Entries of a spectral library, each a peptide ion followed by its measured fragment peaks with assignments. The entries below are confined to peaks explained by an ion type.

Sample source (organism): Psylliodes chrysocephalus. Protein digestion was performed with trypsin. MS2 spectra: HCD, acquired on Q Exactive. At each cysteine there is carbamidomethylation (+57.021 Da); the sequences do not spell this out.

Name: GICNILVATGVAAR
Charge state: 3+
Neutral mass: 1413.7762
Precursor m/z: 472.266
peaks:
	133.043,18 (Imm-C(cam))
	143.118,100 (a2)
	171.113,28 (b2)
	175.119,34 (y1)
	228.135,13 (int(GVA))
	242.150,22 (int(VAA))
	314.182,14 (y7-H2O++)
	317.193,30 (y3)
	388.166,32 (int(ICN))
	416.266,23 (y4)
	445.186,10 (b4)
	541.244,20 (b5-NH3)
	558.267,29 (b5)
	574.331,58 (y6)
	627.358,26 (y7-H2O)
	645.371,66 (y7)
	654.328,12 (b6-NH3)
	671.353,17 (b6)
	726.425,23 (y8-H2O)
	744.438,33 (y8)
	839.505,15 (y9-H2O)
$$$$
Assignment confidence: 99%

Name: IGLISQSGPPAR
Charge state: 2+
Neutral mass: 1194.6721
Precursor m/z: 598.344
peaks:
	86.097,97 (Imm-L/I)
	101.071,3 (Imm-Q)
	143.118,6 (a2)
	171.113,21 (b2)
	175.119,14 (y1)
	183.113,3 (int(IS-H2O))
	199.180,13 (int(LI-CO))
	201.124,10 (int(IS))
	216.098,5 (int(SQ))
	227.175,8 (int(LI))
	246.156,3 (y2)
	284.197,68 (b3)
	371.228,7 (int(GLIS))
	440.262,18 (y4)
	497.284,25 (y5)
	584.313,35 (y6)
	695.349,3 (y7-NH3)
	712.373,20 (y7)
	799.406,100 (y8)
	912.491,30 (y9)
	1025.575,3 (y10)
	1082.606,14 (y11)
$$$$
Assignment confidence: 99%

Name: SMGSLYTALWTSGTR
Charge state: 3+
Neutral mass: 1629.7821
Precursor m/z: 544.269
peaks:
	136.076,36 (Imm-Y)
	159.092,90 (Imm-W)
	173.128,13 (int(SL-CO))
	175.119,28 (y1)
	191.085,49 (a2)
	201.123,78 (int(SL))
	219.079,21 (b2)
	240.134,20 (int(GSL-H2O))
	258.144,9 (int(GSL))
	276.099,8 (b3)
	333.187,24 (y3)
	345.663,21 (y6-NH3++)
	420.220,53 (y4)
	521.268,100 (y5)
	689.342,13 (y6-H2O)
	707.347,84 (y6)
	722.317,9 (b7-H2O)
	793.352,8 (b8-H2O)
	820.431,25 (y7)
	891.465,14 (y8)
	992.509,11 (y9)
$$$$
Assignment confidence: 99%

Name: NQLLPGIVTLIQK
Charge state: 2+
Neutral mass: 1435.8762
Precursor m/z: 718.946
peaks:
	129.102,9 (y1-H2O)
	130.086,3 (y1-NH3)
	147.113,6 (y1)
	197.129,5 (int(TL-H2O))
	199.181,5 (int(LL-CO))
	201.123,5 (int(VT))
	215.138,20 (int(TL))
	226.082,19 (b2-NH3)
	227.176,4 (int(LL))
	242.149,5 (int(QL))
	243.109,100 (b2)
	258.144,4 (y2-NH3)
	268.165,7 (int(LPG))
	328.195,6 (a3)
	339.166,11 (b3-NH3)
	356.192,91 (b3)
	367.234,8 (int(PGIV))
	468.283,6 (int(PGIVT))
	469.277,9 (b4)
	484.811,4 (y9++)
	501.342,4 (y4)
	581.367,13 (int(PGIVTL))
	602.388,7 (y5)
	968.614,74 (y9)
	1081.698,13 (y10)
	1194.793,4 (y11)
$$$$
Assignment confidence: 99%